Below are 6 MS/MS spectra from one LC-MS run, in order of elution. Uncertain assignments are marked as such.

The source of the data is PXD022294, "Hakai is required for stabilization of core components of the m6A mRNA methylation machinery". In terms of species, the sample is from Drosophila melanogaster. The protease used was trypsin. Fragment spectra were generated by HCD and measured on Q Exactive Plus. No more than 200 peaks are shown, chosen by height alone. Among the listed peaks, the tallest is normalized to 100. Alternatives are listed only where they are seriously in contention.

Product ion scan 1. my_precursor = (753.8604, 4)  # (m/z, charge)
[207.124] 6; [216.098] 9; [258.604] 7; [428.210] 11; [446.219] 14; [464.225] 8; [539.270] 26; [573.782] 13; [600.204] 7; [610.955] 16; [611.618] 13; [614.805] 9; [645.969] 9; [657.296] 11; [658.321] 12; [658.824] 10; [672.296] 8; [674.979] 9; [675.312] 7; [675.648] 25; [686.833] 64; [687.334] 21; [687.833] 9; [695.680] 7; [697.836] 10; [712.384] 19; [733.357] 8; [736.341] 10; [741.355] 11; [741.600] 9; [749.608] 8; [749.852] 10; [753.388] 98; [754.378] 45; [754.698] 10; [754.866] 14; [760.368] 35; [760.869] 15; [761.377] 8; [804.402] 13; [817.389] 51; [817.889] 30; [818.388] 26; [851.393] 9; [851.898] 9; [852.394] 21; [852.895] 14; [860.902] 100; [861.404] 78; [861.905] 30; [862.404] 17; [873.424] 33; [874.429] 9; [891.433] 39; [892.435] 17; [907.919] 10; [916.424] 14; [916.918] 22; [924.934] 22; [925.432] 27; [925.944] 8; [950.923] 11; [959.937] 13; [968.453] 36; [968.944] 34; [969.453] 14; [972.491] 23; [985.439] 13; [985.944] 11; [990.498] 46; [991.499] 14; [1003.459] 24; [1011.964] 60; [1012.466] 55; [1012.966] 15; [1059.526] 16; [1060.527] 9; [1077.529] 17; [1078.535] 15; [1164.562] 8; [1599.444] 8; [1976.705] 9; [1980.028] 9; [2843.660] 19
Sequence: GATPHPATASVSSQSNFGSSADKN[Deamidated]GGSAHRK
P(correct): 80%
Interpreted peaks: 860.902 [y17 2+], 861.404 [y17 2+ isotope], 686.833 [y14 2+], 1011.964 [y20 2+], 1012.466 [y20 2+ isotope], 817.389 [y16 2+], 990.498 [b11], 891.433 [b10], 968.453 [y19 2+], 760.368 [y15 2+], 873.424 [b10-H2O], 817.889 [y16 2+ isotope], 861.905 [y17 2+ 2nd isotope], 925.432 [y18 2+ isotope], 818.388 [y16 2+ 2nd isotope], 539.270 [b12 2+], 1003.459 [y20-NH3 2+], 972.491 [b11-H2O], 924.934 [y18 2+], 916.918 [y18-NH3 2+ isotope], 687.334 [y14 2+ isotope], 852.394 [y17-NH3 2+], 712.384 [y7], 892.435 [b10 isotope], 1077.529 [b12], 862.404 [y17 2+ 3rd isotope], 1059.526 [b12-H2O], 1012.966 [y20 2+ 2nd isotope], 760.869 [y15 2+ isotope], 1078.535 [b12 isotope], 916.424 [y18-NH3 2+], 446.219 [b10 2+], 852.895 [y17-NH3 2+ isotope], 991.499 [b11 isotope], 573.782 [b13-H2O 2+], 959.937 [y19-NH3 2+], 804.402 [b9], 658.321 [y13 2+], 749.852 [p-NH3 4+ isotope], 658.824 [y13 2+ isotope], 874.429 [b10-H2O isotope], 645.969 [y19 3+], 1060.527 [b12-H2O isotope], 687.833 [y14 2+ 2nd isotope], 614.805 [y12 2+], 674.979 [y20 3+], 216.098 [SQ internal], 733.357 [b8], 749.608 [p-NH3 4+], 761.377 [y15 2+ 2nd isotope], 1164.562 [b13], 464.225 [b5], 675.312 [y20 3+ isotope]

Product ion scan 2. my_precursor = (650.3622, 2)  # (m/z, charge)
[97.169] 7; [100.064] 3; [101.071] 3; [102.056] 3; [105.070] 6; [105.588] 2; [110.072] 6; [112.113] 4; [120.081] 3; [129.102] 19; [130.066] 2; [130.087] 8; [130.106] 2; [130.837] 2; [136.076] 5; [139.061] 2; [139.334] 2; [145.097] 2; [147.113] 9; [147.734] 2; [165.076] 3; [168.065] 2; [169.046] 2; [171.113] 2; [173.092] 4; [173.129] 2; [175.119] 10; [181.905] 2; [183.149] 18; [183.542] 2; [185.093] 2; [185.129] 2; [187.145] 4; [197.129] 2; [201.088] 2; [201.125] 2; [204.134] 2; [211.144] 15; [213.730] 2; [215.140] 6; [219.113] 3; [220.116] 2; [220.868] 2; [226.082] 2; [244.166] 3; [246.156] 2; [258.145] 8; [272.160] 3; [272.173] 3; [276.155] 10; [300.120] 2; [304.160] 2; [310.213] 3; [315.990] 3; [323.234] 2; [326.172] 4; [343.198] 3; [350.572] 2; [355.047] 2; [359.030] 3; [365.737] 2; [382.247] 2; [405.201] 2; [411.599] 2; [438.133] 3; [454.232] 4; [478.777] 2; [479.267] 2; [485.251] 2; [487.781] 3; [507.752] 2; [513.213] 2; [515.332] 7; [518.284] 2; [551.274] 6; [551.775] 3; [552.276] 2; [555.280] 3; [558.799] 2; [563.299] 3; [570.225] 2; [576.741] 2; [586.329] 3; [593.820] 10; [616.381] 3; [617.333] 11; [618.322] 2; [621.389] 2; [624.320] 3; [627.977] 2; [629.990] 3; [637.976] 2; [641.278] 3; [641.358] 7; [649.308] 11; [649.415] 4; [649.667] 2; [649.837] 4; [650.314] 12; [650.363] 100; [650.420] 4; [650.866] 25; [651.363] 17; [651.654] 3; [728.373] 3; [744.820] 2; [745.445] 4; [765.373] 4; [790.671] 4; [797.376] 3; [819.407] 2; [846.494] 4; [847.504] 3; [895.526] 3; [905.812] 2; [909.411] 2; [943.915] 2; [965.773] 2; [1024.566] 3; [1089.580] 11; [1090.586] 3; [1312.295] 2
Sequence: [Delta:H(2)C(2)]-LADQTVKIEEK
P(correct): 55%
Interpreted peaks: 650.363 [p 2+], 650.866 [p 2+ isotope], 129.102 [y1-H2O], 183.149 [a2], 651.363 [p 2+ 2nd isotope], 211.144 [b2], 1089.580 [y9], 276.155 [y2], 147.113 [y1], 258.145 [y2-H2O], 130.087 [y1-NH3], 641.358 [p-H2O 2+], 454.232 [b4], 326.172 [b3], 112.113 [a1], 846.494 [y7], 745.445 [y6], 102.056 [immonium E], 101.071 [immonium Q], 1090.586 [y9 isotope], 1024.566 [b9], 555.280 [b5], 847.504 [y7 isotope], 895.526 [b8], 487.781 [y8 2+], 518.284 [y4], 478.777 [y8-H2O 2+], 405.201 [y3], 479.267 [y8-NH3 2+], 130.106 [y1-H2O isotope]

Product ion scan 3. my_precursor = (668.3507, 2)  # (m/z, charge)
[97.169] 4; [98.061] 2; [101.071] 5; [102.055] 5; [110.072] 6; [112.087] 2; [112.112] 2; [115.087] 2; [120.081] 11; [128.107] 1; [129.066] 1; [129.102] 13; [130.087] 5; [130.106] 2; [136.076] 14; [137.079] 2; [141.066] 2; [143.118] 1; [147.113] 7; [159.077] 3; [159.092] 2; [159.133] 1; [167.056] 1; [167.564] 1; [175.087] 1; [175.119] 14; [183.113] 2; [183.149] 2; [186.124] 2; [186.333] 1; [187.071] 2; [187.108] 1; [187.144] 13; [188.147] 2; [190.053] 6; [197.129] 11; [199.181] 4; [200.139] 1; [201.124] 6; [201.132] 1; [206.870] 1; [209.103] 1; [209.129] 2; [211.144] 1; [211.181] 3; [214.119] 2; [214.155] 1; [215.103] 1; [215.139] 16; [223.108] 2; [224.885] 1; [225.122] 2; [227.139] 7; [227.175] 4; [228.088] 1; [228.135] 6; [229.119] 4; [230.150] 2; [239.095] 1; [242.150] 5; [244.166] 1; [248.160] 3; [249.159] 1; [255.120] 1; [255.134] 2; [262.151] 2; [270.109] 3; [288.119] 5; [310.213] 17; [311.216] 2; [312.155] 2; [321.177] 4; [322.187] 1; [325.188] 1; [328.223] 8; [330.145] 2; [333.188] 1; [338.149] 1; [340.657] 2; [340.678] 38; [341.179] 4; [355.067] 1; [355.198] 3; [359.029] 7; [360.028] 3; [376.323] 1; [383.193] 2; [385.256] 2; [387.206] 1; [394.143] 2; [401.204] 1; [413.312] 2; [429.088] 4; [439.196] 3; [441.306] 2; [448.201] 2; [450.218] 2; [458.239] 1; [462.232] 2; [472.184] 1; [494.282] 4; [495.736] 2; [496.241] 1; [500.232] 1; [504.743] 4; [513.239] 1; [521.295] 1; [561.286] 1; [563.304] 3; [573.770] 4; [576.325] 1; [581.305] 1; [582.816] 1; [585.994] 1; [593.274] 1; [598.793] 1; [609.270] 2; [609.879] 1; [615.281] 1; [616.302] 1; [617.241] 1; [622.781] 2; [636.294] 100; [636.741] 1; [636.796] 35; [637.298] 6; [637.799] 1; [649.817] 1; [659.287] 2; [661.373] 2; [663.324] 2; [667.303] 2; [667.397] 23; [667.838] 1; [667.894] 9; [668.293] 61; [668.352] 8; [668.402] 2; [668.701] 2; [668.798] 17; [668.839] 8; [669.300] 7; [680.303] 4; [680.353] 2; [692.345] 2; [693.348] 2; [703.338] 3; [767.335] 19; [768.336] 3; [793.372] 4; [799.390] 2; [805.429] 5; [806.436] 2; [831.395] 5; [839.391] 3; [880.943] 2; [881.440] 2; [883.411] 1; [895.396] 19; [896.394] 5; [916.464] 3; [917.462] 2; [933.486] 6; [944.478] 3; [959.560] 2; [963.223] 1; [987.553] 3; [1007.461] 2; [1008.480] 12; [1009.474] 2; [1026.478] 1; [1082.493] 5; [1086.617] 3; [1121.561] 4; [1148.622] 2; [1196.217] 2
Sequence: ADTLQLELESSK as its M+2 isotope
P(correct): 90%
Modified residues: none
Chemical formula: C56H96N14O23
Share of listed intensity explained: 10%
Bond coverage: 9 of 11
Protein: Dynactin subunit 1 (DCTN1-p150, P13496)
Taxon: Drosophila melanogaster
Interpreted peaks: 129.102 [y1-H2O], 147.113 [y1], 933.486 [y8], 805.429 [y7], 288.119 [b3], 101.071 [immonium Q], 102.055 [immonium E], 130.087 [y1-NH3], 321.177 [y3], 916.464 [y8-NH3], 270.109 [b3-H2O], 159.077 [a2], 563.304 [y5], 187.071 [b2], 692.345 [y6], 693.348 [y6 isotope], 383.193 [b4-H2O], 130.106 [y1-H2O isotope], 806.436 [y7 isotope], 917.462 [y8-NH3 isotope], 450.218 [y4], 401.204 [b4], 458.239 [y8-H2O 2+]

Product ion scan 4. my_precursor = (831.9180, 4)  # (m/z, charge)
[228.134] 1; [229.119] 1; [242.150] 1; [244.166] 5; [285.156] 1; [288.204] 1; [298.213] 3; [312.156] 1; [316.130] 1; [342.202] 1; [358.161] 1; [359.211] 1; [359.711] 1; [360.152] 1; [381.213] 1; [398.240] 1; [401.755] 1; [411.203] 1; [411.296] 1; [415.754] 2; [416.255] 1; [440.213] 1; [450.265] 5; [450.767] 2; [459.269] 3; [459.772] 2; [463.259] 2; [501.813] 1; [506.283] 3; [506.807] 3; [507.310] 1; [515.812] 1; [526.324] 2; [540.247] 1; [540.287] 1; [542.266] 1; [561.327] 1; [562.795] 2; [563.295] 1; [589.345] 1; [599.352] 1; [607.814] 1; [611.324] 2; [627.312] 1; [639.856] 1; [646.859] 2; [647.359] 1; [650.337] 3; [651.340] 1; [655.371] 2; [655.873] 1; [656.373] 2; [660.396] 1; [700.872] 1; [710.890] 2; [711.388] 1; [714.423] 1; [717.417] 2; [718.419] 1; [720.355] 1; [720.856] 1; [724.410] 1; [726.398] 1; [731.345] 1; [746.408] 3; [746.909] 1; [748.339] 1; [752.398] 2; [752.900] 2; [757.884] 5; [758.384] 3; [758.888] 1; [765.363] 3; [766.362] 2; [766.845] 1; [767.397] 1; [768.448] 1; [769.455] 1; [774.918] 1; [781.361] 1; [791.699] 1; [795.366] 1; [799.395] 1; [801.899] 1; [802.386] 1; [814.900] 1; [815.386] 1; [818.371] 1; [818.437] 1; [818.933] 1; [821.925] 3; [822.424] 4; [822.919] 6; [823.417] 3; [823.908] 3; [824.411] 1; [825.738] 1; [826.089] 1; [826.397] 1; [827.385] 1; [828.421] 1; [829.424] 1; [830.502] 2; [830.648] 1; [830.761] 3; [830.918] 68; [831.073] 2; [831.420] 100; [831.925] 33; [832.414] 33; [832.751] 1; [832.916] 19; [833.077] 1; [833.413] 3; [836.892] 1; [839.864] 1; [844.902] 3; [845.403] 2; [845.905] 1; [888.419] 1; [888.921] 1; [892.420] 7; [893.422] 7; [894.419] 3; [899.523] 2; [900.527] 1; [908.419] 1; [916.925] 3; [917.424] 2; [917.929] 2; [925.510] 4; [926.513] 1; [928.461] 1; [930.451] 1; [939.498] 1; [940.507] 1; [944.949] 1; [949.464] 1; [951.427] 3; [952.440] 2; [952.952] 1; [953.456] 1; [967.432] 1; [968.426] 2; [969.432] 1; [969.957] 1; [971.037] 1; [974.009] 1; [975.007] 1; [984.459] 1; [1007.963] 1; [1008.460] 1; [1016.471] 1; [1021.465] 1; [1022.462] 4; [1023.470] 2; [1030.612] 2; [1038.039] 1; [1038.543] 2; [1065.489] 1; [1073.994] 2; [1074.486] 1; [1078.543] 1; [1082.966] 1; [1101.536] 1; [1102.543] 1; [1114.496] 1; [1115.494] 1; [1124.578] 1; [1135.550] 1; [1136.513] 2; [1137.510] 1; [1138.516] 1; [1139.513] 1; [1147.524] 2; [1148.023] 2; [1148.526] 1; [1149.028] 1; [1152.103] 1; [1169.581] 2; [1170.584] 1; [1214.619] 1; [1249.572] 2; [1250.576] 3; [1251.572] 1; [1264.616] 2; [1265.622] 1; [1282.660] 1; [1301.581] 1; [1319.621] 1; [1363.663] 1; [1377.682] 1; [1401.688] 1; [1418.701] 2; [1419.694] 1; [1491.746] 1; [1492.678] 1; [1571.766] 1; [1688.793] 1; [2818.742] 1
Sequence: HRAPVVGISIFDQAGSPVDQLNAGEN[Deamidated]GSPPHR as its M+1 isotope
P(correct): 90%
Modified residues: deamidation on N26
Chemical formula: C143H223N45O47
Share of listed intensity explained: 19%
Bond coverage: 22 of 31
Protein: Lethal(2) giant larvae protein (l(2)gl, P08111)
Taxon: Drosophila melanogaster
Interpreted peaks: 450.265 [b9-H2O 2+], 1022.462 [y10], 758.384 [y30 4+], 459.269 [b9 2+], 650.337 [y6], 746.408 [b14 2+], 765.363 [y7], 506.283 [y4], 844.902 [y16 2+], 951.427 [y9], 916.925 [y18 2+], 506.807 [b10-H2O 2+], 845.403 [y16 2+ isotope], 1148.023 [y22 2+ isotope], 710.890 [b13 2+], 450.767 [b9-H2O 2+ isotope], 1030.612 [b10], 646.859 [b12 2+], 1073.994 [y21 2+], 1147.524 [y22 2+], 1136.513 [y11], 1038.543 [b20 2+ isotope], 917.424 [y18 2+ isotope], 899.523 [b9-H2O], 415.754 [b8 2+], 1023.470 [y10 isotope], 917.929 [y18 2+ 2nd isotope], 717.417 [b7], 459.772 [b9 2+ isotope], 766.362 [y7 isotope], 888.419 [y17 2+], 647.359 [b12 2+ isotope], 818.437 [b16 2+], 1148.526 [y22 2+ 2nd isotope], 888.921 [y17 2+ isotope], 711.388 [b13 2+ isotope], 359.211 [b7 2+], 818.933 [b16 2+ isotope], 589.345 [b11 2+], 1138.516 [y22-H2O 2+], 561.327 [b5], 651.340 [y6 isotope], 746.909 [b14 2+ isotope], 1137.510 [y11 isotope], 1688.793 [y16], 774.918 [b15 2+], 660.396 [b6], 1016.471 [y20 2+], 416.255 [b8 2+ isotope], 974.009 [b19 2+], 1008.460 [y20-NH3 2+ isotope], 1007.963 [y20-NH3 2+], 515.812 [b10 2+], 507.310 [b10-H2O 2+ isotope], 1038.039 [b20 2+], 312.156 [PVD internal], 1492.678 [y14], 359.711 [b7 2+ isotope], 845.905 [y16 2+ 2nd isotope], 718.419 [b7 isotope], 748.339 [y7-NH3], 908.419 [y18-NH3 2+], 900.527 [b9-H2O isotope], 1149.028 [y22 2+ 3rd isotope], 440.213 [PVDQ internal]

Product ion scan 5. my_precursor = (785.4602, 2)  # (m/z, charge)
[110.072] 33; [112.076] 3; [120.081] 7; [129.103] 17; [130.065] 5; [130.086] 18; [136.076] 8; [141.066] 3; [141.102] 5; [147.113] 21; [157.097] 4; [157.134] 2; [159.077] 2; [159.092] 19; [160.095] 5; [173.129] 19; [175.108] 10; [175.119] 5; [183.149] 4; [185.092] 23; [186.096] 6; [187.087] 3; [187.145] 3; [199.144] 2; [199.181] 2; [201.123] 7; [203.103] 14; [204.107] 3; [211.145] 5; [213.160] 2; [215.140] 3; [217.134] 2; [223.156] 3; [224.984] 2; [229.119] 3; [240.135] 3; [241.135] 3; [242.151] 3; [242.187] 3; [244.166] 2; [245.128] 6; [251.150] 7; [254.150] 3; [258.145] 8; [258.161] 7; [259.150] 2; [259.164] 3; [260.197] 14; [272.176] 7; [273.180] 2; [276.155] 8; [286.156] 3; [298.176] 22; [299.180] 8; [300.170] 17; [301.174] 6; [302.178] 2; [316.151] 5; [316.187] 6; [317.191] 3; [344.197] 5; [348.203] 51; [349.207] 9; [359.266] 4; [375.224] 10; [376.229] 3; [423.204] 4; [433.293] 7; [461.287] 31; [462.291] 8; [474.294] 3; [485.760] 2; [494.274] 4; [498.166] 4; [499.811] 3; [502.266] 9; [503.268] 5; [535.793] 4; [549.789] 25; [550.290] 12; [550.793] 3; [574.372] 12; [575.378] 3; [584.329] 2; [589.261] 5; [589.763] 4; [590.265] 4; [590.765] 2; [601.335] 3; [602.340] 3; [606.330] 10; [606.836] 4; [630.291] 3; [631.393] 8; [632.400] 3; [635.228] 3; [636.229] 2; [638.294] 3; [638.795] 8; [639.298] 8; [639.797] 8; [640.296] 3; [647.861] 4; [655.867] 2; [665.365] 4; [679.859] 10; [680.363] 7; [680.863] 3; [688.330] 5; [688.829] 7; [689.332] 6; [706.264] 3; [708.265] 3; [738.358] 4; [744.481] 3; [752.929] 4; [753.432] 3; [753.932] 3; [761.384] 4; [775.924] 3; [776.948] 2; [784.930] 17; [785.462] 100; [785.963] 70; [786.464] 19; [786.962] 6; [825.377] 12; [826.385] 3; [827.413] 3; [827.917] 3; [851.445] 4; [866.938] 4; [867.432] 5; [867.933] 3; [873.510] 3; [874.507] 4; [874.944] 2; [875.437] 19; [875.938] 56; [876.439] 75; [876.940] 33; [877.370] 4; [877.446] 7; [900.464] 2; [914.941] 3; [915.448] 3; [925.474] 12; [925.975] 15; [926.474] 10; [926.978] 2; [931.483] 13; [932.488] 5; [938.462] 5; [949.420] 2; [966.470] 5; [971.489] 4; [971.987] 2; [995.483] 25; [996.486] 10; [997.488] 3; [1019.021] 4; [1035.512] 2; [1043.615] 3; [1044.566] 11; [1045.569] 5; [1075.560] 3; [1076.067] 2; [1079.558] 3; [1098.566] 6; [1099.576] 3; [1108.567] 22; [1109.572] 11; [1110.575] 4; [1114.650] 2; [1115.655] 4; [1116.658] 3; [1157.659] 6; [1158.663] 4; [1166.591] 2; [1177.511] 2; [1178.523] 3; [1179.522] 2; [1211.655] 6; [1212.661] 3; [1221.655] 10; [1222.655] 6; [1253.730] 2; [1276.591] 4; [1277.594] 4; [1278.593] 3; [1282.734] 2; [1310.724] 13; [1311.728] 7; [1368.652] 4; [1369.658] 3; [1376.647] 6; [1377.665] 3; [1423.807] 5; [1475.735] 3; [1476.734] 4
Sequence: [Delta:H(2)C(2)]-FAVLDRNQQLVIK
P(correct): 35%
Interpreted peaks: 785.462 [p 2+], 785.963 [p 2+ isotope], 549.789 [b9 2+], 147.113 [y1], 786.464 [p 2+ 2nd isotope], 130.086 [y1-NH3], 129.103 [y1-H2O], 260.197 [y2], 1310.724 [b11], 550.290 [b9 2+ isotope], 606.330 [b10 2+], 120.081 [immonium F], 1311.728 [b11 isotope], 1211.655 [b10], 245.128 [b2], 1098.566 [b9], 786.962 [p 2+ 3rd isotope], 1423.807 [b12], 344.197 [b3], 359.266 [y3], 606.836 [b10 2+ isotope], 1099.576 [b9 isotope], 1212.661 [b10 isotope], 242.187 [y2-H2O], 499.811 [y8 2+], 550.793 [b9 2+ 2nd isotope], 1282.734 [a11], 776.948 [p-NH3 2+], 217.134 [a2], 485.760 [b8 2+], 655.867 [b11 2+]

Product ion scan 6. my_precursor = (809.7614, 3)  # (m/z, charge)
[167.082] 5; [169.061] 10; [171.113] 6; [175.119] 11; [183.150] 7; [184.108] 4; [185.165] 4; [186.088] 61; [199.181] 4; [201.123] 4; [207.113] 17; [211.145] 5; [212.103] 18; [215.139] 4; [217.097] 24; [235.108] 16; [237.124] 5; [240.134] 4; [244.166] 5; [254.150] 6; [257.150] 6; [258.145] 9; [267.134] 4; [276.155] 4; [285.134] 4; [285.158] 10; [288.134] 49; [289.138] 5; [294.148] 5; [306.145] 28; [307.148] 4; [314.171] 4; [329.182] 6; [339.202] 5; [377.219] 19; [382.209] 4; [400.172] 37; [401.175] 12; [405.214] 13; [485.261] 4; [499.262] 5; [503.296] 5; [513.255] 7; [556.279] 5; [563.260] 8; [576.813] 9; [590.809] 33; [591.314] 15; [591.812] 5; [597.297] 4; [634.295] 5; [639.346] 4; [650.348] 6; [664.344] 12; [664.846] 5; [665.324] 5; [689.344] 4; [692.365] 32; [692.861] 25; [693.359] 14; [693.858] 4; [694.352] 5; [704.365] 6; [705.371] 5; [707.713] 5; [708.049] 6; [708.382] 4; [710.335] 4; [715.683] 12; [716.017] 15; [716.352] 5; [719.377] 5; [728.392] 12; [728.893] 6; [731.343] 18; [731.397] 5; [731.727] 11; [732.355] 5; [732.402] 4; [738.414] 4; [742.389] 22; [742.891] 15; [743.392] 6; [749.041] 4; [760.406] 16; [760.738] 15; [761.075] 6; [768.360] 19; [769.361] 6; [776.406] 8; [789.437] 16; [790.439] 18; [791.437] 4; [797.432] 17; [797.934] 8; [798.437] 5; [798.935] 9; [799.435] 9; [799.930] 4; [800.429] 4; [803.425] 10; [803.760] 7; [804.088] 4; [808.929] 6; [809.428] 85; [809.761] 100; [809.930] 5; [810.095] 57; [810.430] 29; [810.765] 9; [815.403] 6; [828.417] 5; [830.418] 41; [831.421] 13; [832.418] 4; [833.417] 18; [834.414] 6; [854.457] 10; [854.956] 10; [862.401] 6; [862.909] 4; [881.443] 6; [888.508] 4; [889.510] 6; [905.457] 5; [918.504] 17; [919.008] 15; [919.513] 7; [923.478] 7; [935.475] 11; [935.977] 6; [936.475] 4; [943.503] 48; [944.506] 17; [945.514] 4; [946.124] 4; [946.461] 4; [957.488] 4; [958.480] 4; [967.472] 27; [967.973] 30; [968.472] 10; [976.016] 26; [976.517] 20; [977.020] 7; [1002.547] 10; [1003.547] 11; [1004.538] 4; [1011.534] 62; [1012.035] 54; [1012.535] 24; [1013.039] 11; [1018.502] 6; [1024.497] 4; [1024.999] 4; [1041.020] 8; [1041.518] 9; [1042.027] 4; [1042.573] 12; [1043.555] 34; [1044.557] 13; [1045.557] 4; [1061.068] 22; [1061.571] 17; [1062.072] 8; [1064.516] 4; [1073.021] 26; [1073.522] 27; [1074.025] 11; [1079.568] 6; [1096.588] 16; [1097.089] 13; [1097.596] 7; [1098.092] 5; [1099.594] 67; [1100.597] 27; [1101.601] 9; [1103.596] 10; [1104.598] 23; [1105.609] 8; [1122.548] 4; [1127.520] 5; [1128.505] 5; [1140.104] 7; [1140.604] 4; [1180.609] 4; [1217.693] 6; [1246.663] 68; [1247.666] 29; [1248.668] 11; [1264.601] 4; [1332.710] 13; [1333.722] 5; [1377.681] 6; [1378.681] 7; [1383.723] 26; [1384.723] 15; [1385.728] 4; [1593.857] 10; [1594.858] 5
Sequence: FSAVADKNPLHFGVIVC[Nethylmaleimide]SLGAR as its M+1 isotope
P(correct): 99%
Modified residues: N-ethylmaleimide on C17
Chemical formula: C110H172N30O30S
Share of listed intensity explained: 67%
Bond coverage: 16 of 21
Protein: FACT complex subunit spt16 (dre4, Q8IRG6)
Taxon: Drosophila melanogaster
Interpreted peaks: 809.761 [p 3+ isotope], 809.428 [p 3+], 1246.663 [y11], 1099.594 [y10], 1011.534 [y18 2+], 810.095 [p 3+ 2nd isotope], 1012.035 [y18 2+ isotope], 288.134 [b3-H2O], 943.503 [y8], 830.418 [y7], 1043.555 [b10], 590.809 [b11 2+], 692.365 [y12 2+], 810.430 [p 3+ 3rd isotope], 1247.666 [y11 isotope], 306.145 [b3], 1100.597 [y10 isotope], 1383.723 [y12], 976.016 [y17 2+], 692.861 [y12 2+ isotope], 1012.535 [y18 2+ 2nd isotope], 217.097 [b2-H2O], 742.389 [b14 2+], 1061.068 [y19 2+], 976.517 [y17 2+ isotope], 377.219 [a4], 833.417 [b8], 212.103 [NP internal], 944.506 [y8 isotope], 918.504 [y16 2+], 797.432 [y14 2+], 207.113 [a2], 1061.571 [y19 2+ isotope], 235.108 [b2], 1096.588 [y20 2+], 760.406 [y21 3+], 742.891 [b14 2+ isotope], 760.738 [y21 3+ isotope], 919.008 [y16 2+ isotope], 1384.723 [y12 isotope], 591.314 [b11 2+ isotope], 693.359 [y12 2+ 2nd isotope], 1097.089 [y20 2+ isotope], 1044.557 [b10 isotope], 831.421 [y7 isotope], 405.214 [b4], 1042.573 [y9], 664.344 [b12 2+], 175.119 [y1], 1248.668 [y11 2nd isotope], 731.727 [y20 3+ isotope], 1013.039 [y18 2+ 3rd isotope], 1593.857 [y14], 803.425 [p-H2O 3+], 854.956 [y15 2+ isotope], 854.457 [y15 2+], 1101.601 [y10 2nd isotope], 798.935 [b15 2+], 799.435 [b15 2+ isotope], 258.145 [SAV internal], 1062.072 [y19 2+ 2nd isotope], 797.934 [y14 2+ isotope], 803.760 [p-H2O 3+ isotope], 977.020 [y17 2+ 2nd isotope], 1140.104 [y21 2+], 1097.596 [y20 2+ 2nd isotope], 919.513 [y16 2+ 2nd isotope], 183.150 [PL-CO internal], 834.414 [b8 isotope], 815.403 [b8-H2O], 743.392 [b14 2+ 2nd isotope], 329.182 [SAVA internal], 761.075 [y21 3+ 2nd isotope], 708.049 [y19 3+ isotope], 171.113 [AV internal], 591.812 [b11 2+ 2nd isotope], 731.397 [y20 3+], 1594.858 [y14 isotope], 211.145 [PL internal], 798.437 [y14 2+ 2nd isotope], 289.138 [b3-H2O isotope], 664.846 [b12 2+ isotope], 1098.092 [y20 2+ 3rd isotope], 719.377 [b7], 707.713 [y19 3+], 503.296 [y5], 693.858 [y12 2+ 3rd isotope], 804.088 [p-H2O 3+ 2nd isotope], 1180.609 [b11], 945.514 [y8 2nd isotope], 184.108 [NP-CO internal], 1140.604 [y21 2+ isotope], 201.123 [SL internal], 285.134 [HF internal], 800.429 [b15 2+ 3rd isotope], 1385.728 [y12 2nd isotope], 1045.557 [b10 2nd isotope], 708.382 [y19 3+ 2nd isotope], 799.930 [b15 2+ 2nd isotope], 832.418 [y7 2nd isotope], 240.134 [SAV-H2O internal], 307.148 [b3 isotope]